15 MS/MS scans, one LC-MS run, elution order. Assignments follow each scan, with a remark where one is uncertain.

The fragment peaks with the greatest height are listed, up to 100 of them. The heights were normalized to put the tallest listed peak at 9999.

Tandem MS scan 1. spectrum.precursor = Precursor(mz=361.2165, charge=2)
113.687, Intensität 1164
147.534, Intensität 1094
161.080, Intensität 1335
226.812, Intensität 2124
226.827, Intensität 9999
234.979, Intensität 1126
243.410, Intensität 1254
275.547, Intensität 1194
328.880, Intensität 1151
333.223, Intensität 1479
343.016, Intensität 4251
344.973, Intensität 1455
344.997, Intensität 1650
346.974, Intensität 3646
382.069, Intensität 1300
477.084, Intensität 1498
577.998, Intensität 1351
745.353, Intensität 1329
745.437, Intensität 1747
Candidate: unknown
Observed mass: 720.418 Da

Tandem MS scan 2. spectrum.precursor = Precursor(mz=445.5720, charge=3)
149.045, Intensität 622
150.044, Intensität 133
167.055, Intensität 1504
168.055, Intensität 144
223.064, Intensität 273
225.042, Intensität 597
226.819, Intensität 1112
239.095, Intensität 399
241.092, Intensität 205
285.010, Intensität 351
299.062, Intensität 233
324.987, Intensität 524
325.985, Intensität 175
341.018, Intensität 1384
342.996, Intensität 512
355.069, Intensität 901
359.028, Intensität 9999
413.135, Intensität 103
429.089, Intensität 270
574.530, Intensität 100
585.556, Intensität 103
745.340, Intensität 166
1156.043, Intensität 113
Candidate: none found
Observed mass: 1333.694 Da

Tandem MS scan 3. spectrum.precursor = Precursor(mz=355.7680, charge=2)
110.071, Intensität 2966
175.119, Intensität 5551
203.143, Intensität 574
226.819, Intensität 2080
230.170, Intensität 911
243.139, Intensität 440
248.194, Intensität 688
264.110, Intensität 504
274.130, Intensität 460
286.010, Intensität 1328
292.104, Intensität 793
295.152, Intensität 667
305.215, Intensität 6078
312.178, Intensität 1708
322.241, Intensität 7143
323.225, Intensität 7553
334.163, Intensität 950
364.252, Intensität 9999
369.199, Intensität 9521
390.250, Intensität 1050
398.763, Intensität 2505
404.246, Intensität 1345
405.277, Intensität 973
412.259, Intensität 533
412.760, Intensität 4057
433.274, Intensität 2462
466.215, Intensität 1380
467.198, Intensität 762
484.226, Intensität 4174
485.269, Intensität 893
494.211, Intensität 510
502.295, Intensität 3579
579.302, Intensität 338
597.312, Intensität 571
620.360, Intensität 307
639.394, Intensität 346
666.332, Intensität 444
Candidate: none found
Observed mass: 709.521 Da

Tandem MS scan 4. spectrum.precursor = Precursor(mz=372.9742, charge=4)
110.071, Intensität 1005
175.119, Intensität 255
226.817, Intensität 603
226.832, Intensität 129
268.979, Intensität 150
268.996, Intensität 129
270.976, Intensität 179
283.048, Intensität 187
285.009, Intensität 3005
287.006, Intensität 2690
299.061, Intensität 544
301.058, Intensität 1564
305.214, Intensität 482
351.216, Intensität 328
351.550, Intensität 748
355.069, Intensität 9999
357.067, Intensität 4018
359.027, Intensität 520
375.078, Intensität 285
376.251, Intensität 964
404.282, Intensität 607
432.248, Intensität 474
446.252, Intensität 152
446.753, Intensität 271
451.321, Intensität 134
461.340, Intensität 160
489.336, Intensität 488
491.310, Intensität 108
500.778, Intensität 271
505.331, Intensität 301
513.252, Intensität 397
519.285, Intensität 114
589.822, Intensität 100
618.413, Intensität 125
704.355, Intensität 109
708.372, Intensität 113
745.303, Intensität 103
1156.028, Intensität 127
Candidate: unknown
Observed mass: 1487.868 Da

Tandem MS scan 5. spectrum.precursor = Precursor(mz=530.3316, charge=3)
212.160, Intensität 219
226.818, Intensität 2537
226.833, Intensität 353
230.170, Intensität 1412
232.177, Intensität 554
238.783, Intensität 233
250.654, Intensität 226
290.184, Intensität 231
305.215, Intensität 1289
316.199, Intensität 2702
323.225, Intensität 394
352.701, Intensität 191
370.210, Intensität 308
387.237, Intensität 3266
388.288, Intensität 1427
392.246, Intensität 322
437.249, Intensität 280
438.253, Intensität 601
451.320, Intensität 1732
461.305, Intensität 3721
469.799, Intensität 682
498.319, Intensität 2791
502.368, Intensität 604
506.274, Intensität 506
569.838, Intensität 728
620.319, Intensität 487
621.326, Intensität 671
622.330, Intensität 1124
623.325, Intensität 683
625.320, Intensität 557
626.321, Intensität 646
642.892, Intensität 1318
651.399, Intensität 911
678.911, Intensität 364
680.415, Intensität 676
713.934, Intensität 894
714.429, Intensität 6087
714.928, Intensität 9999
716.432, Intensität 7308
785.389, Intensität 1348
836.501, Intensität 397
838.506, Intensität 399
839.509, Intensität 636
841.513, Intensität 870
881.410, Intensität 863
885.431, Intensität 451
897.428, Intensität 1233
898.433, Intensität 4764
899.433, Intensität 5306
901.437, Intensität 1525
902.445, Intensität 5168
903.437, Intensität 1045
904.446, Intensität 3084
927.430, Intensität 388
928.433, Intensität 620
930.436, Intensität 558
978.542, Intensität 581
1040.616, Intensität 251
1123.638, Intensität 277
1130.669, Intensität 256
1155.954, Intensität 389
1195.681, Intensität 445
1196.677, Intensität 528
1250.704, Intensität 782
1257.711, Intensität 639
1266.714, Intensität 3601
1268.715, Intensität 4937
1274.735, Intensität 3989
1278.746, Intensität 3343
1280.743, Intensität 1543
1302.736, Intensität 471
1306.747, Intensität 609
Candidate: unidentified
Observed mass: 1587.973 Da

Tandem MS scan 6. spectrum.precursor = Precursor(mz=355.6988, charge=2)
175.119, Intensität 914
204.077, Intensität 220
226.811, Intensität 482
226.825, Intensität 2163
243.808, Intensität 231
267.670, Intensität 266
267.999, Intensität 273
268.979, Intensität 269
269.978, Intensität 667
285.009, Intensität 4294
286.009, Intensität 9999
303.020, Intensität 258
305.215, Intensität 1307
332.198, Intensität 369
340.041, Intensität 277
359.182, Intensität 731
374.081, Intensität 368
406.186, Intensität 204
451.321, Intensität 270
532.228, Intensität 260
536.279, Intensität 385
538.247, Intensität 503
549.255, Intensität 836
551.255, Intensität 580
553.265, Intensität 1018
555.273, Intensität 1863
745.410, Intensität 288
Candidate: unassigned
Observed mass: 709.383 Da

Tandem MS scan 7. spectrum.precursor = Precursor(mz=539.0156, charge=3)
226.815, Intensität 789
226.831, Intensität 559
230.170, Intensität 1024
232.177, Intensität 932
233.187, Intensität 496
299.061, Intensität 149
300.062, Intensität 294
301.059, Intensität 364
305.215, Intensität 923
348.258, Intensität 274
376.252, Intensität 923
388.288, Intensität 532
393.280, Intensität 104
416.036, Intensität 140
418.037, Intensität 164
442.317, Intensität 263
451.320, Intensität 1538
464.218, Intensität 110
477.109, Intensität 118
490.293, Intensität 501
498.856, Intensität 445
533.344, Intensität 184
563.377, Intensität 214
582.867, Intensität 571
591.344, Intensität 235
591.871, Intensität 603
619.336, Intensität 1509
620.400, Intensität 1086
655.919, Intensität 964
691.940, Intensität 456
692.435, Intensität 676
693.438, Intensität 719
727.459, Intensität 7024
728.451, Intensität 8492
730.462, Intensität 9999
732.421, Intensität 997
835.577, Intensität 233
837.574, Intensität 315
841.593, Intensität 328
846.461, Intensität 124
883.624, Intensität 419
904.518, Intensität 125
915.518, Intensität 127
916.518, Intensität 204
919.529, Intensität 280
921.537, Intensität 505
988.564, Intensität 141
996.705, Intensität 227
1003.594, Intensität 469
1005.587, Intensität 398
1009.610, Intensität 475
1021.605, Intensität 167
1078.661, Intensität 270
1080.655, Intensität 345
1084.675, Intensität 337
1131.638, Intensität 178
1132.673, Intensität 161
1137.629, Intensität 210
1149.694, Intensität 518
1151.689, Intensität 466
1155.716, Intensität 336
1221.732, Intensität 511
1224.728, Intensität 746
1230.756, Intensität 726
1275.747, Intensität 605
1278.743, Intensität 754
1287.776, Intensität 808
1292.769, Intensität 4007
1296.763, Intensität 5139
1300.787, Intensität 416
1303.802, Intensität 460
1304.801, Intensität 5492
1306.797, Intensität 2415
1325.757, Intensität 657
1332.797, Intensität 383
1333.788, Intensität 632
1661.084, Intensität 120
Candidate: no confident match
Observed mass: 1614.025 Da

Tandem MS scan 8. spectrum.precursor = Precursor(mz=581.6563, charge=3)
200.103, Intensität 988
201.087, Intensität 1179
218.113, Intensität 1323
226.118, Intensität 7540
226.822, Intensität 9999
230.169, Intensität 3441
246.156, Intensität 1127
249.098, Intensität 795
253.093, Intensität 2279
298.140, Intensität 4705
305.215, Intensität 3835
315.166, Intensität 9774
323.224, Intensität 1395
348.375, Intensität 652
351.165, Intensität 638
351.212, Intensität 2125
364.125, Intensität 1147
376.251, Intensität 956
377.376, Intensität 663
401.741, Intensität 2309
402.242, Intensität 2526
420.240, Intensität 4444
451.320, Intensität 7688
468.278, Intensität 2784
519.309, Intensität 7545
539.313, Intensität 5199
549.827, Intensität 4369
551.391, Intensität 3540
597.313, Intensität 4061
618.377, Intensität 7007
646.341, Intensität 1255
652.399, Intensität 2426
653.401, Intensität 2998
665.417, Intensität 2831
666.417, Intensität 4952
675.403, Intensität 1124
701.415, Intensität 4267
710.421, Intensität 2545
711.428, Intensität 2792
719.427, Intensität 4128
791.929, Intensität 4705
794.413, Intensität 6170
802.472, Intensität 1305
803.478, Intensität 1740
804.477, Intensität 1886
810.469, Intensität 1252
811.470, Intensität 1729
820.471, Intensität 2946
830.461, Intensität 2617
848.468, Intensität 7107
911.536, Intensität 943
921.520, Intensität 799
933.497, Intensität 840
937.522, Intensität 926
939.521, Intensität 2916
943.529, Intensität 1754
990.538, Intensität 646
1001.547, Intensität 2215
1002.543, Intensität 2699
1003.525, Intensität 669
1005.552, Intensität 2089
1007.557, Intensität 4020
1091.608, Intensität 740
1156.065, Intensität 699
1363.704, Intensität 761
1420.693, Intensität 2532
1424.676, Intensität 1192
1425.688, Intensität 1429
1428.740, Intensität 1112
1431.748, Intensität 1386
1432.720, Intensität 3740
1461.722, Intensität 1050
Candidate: (tmtpro)-DVIHGDTSYK(tmtpro), probability 45%
Observed mass: 1741.947 Da
Labelled peaks: 451.320: y1; 519.309: b2; 420.240: b1; 701.415: y3; 305.215: cleaved tag; 401.741: y4^2+; 351.212: y3^2+; 802.472: y4

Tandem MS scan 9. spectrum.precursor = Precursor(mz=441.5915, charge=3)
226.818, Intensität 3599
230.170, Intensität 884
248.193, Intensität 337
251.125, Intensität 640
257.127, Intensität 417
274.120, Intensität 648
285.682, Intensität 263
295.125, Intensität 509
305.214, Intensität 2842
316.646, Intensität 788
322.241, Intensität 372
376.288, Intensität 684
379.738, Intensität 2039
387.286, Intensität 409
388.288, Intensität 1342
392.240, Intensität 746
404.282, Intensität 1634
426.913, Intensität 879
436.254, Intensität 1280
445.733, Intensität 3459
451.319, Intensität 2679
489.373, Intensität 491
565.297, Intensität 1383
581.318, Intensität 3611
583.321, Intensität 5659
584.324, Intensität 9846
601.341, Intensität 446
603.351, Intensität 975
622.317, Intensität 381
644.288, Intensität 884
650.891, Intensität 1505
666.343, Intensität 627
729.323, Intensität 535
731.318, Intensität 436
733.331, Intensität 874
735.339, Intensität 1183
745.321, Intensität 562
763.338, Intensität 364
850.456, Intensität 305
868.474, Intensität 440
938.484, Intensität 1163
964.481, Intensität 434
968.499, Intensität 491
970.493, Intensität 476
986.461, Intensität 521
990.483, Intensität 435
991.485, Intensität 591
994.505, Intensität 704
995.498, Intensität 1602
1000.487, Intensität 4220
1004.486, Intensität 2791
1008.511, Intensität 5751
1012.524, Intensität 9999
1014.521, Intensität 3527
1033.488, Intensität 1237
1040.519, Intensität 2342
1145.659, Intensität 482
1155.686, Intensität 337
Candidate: no confident match
Observed mass: 1321.753 Da

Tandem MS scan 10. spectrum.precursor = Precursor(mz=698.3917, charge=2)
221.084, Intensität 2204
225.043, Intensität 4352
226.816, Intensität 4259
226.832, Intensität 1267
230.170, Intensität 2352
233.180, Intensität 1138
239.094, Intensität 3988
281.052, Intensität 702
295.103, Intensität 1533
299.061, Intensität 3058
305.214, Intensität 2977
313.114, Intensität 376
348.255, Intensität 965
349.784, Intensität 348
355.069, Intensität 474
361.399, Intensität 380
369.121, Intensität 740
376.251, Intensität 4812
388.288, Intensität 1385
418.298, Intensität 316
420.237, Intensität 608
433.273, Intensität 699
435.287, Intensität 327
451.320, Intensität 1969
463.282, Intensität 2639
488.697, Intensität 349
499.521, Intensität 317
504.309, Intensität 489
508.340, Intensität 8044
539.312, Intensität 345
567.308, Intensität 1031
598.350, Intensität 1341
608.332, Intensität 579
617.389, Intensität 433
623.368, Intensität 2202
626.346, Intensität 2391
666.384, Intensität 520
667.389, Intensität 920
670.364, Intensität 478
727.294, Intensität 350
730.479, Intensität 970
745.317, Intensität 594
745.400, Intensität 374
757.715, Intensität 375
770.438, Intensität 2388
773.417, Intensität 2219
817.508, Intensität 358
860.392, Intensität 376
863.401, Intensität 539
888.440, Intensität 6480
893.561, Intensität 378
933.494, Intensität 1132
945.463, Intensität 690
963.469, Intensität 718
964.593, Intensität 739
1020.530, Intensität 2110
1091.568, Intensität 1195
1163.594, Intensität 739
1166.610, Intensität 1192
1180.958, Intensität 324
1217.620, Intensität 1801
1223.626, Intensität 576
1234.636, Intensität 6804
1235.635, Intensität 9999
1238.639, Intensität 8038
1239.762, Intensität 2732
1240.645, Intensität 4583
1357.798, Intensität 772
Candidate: none found
Observed mass: 1394.769 Da

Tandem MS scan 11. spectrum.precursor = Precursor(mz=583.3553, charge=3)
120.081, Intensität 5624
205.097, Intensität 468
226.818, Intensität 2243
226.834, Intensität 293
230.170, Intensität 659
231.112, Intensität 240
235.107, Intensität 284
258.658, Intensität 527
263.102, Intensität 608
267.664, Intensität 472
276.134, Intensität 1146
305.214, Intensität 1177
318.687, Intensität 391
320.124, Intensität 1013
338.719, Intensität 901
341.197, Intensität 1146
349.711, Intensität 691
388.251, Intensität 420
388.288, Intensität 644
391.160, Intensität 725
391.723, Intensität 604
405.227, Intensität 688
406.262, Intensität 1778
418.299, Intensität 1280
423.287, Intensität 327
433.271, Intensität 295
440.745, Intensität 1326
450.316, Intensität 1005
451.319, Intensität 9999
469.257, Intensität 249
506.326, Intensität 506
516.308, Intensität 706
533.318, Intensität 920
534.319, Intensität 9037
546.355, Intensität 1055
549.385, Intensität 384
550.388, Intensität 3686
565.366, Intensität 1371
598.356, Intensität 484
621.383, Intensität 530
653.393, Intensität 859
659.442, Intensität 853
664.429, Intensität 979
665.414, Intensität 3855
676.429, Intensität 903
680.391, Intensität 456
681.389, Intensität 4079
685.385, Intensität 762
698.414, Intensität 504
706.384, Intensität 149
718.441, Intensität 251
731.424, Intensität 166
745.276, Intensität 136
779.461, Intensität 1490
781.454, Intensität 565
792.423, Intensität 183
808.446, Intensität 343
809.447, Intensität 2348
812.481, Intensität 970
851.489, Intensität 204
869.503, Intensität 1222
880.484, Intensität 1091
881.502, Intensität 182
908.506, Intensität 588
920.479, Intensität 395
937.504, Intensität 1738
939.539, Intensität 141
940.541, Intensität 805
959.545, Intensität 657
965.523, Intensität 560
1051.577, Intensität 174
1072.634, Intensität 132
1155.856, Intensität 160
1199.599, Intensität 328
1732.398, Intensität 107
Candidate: (tmtpro)-AGLIQDGLPQK(tmtpro), probability 35%
Observed mass: 1747.044 Da
Labelled peaks: 451.319: y1; 305.214: cleaved tag; 546.355: b3; 676.429: y3; 338.719: y3^2+; 659.442: b4; 959.545: b7; 433.271: b2; 1072.634: b8

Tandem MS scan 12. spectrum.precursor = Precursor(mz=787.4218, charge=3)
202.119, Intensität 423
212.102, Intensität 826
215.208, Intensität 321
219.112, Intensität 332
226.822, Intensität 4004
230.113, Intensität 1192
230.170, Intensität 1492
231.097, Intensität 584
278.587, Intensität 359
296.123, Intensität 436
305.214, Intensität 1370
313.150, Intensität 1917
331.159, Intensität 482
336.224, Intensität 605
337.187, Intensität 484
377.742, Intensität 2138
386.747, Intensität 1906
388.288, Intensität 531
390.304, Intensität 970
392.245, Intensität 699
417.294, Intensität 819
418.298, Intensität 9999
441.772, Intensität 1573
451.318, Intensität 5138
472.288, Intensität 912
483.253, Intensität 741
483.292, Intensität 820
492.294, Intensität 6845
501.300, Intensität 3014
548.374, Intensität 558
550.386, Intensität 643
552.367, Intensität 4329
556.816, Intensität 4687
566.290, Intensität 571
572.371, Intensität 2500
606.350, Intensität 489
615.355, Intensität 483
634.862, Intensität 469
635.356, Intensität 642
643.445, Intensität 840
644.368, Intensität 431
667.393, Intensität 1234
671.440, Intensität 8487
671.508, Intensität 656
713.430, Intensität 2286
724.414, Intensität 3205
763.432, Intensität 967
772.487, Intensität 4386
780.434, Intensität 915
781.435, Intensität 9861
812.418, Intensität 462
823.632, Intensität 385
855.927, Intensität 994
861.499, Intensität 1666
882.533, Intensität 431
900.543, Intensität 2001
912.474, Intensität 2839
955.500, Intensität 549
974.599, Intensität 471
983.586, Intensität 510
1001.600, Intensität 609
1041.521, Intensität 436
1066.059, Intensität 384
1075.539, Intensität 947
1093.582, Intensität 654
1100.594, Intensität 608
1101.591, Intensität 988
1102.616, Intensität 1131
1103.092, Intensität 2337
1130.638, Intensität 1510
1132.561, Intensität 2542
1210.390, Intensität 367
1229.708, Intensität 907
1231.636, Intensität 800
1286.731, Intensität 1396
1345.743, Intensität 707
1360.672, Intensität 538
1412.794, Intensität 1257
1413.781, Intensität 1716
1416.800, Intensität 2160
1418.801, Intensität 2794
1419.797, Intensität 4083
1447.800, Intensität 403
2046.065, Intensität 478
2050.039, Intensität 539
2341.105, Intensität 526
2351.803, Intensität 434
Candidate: (tmtpro)-LPGVVETEVGYMGGDTK(tmtpro), probability 90%
Elemental formula: C92[13C]14H172N20[15N]4O33S | Calculated monoisotopic mass: 2359.2590 Da | Source protein: Peptide methionine sulfoxide reductase MsrA (msrA, A0A161PQU3) | Location: 24-40 | Observed mass: 2359.244 Da
Labelled peaks: 418.298: b1; 781.435: y5; 671.440: b4; 451.318: y1; 552.367: y2; 724.414: y4; 912.474: y6; 1132.561: y8; 572.371: b3; 305.214: cleaved tag; 667.393: y3; 390.304: a1; 763.432: y5-H2O; 1075.539: y7; 643.445: a4; 1231.636: y9; 1360.672: y10

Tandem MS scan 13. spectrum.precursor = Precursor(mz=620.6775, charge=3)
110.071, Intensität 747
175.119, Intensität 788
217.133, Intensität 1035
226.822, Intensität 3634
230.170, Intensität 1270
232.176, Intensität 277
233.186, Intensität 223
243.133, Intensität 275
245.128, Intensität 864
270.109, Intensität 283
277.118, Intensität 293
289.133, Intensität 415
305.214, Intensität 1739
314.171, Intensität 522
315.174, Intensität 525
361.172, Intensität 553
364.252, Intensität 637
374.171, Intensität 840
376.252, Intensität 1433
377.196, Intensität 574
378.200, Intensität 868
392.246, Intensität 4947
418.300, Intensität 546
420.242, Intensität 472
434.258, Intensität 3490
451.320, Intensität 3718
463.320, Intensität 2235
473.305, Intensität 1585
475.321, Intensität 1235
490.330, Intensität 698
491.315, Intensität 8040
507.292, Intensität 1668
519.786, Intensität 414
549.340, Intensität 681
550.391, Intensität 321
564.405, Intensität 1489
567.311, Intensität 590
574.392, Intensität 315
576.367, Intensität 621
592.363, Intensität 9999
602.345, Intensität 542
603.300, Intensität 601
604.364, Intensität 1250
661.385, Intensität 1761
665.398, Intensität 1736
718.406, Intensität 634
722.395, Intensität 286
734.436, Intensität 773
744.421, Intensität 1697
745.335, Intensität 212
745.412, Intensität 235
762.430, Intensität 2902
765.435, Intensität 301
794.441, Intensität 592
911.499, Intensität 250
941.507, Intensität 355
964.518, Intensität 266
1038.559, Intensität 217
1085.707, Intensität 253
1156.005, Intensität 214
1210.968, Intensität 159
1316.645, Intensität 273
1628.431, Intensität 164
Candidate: not identified
Observed mass: 1859.011 Da

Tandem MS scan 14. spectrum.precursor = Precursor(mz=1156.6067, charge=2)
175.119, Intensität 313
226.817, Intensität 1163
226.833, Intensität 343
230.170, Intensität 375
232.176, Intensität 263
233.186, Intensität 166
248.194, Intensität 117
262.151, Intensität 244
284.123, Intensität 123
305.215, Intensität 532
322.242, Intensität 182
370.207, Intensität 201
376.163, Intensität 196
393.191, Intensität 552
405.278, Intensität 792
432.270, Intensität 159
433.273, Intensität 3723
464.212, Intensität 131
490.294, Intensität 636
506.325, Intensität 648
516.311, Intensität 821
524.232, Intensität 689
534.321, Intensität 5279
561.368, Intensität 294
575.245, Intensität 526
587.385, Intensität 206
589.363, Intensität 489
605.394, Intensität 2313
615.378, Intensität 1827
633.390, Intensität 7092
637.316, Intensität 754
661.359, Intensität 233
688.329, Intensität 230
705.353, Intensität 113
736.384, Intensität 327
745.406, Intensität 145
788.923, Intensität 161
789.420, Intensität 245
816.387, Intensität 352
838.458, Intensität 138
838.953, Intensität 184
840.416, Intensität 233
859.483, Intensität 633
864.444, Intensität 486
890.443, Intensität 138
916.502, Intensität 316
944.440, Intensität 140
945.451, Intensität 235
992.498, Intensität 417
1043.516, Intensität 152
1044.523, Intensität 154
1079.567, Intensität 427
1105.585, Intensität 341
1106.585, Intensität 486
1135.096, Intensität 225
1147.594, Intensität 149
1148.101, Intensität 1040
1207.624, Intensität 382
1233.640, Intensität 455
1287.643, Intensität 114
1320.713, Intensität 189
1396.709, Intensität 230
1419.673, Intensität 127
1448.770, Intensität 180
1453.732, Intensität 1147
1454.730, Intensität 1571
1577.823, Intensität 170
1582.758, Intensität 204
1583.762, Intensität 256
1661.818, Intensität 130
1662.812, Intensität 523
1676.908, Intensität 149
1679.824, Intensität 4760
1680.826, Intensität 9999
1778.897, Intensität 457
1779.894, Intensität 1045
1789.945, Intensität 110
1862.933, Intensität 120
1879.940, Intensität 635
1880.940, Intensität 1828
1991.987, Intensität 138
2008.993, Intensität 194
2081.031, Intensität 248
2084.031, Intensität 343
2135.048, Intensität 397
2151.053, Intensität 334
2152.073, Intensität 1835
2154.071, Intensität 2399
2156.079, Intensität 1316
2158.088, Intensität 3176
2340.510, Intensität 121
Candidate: no confident match
Observed mass: 2311.199 Da

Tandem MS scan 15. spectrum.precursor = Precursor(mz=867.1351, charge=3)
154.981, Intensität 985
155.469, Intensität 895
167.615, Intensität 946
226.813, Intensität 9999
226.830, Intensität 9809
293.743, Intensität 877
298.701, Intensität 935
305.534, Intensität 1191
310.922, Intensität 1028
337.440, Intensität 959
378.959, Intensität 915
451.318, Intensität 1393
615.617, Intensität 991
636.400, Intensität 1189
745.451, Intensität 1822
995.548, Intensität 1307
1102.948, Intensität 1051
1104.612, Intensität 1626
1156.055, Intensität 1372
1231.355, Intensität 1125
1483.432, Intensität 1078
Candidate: unidentified
Observed mass: 2598.383 Da

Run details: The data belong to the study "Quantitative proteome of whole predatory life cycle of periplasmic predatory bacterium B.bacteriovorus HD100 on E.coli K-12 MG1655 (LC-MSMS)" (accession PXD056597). The sample was taken from Bdellovibrio bacteriovorus HD100. Sample conditions: strain: HD100 and K-12 MG1655; material: cell pellet; genotype: wild type; medium: Ca/HEPES buffer. Proteins were proteolysed with trypsin. Measurements were performed with Orbitrap Fusion Lumos as the instrument.